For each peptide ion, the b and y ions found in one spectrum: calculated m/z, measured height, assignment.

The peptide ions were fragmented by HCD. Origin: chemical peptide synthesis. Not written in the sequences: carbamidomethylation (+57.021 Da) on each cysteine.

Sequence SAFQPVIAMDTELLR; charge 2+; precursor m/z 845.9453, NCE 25
(159.076;1) b2
(175.119;3) y1
(288.203;1) y2
(306.145;13) b3
(434.203;16) b4
(531.256;1) b5
(629.347;20) y11++
(630.325;5) b6
(631.377;3) y5
(693.376;6) y12++
(743.409;6) b7
(746.404;5) y6
(766.911;3) y13++
(814.446;1) b8
(877.445;11) y7
(948.482;25) y8
(1061.566;16) y9
(1160.634;5) y10
(1257.687;100) y11
(1385.746;3) y12

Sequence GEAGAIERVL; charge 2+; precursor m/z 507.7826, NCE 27
(132.102;6) y1
(187.071;84) b2
(231.170;3) y2
(258.108;24) b3
(315.130;9) b4
(315.203;6) y5++
(350.721;5) y6++
(379.232;2) y7++
(386.167;16) b5
(387.271;15) y3
(392.701;5) b8++
(414.751;11) y8++
(442.235;4) b9++
(479.272;1) y9++
(516.314;72) y4
(628.294;1) b7
(629.398;92) y5
(700.435;37) y6
(757.457;100) y7
(784.395;6) b8
(828.494;72) y8
(883.463;6) b9

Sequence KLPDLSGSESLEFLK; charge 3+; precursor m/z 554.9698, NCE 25
(147.113;17) y1
(242.186;19) b2
(260.197;10) y2
(284.179;2) b5++
(325.200;6) y5++
(327.695;9) b6++
(339.239;1) b3
(356.205;1) b7++
(368.716;9) y6++
(399.721;6) b8++
(407.265;23) y3
(433.237;3) y7++
(454.266;18) b4
(464.243;5) b9++
(476.753;6) y8++
(505.264;3) y9++
(507.759;6) b10++
(536.308;47) y4
(548.780;5) y10++
(564.301;2) b11++
(567.350;31) b5
(605.322;1) y11++
(628.822;4) b12++
(649.392;33) y5
(654.382;16) b6
(702.356;22) b13++
(711.362;5) y13++
(711.404;23) b7
(736.424;100) y6
(758.898;5) b14++
(767.904;2) y14++
(798.436;17) b8
(865.467;32) y7
(927.478;13) b9
(952.499;13) y8
(1009.520;18) y9
(1014.510;7) b10
(1096.552;5) y10
(1127.594;1) b11
(1256.637;2) b12
(1403.705;1) b13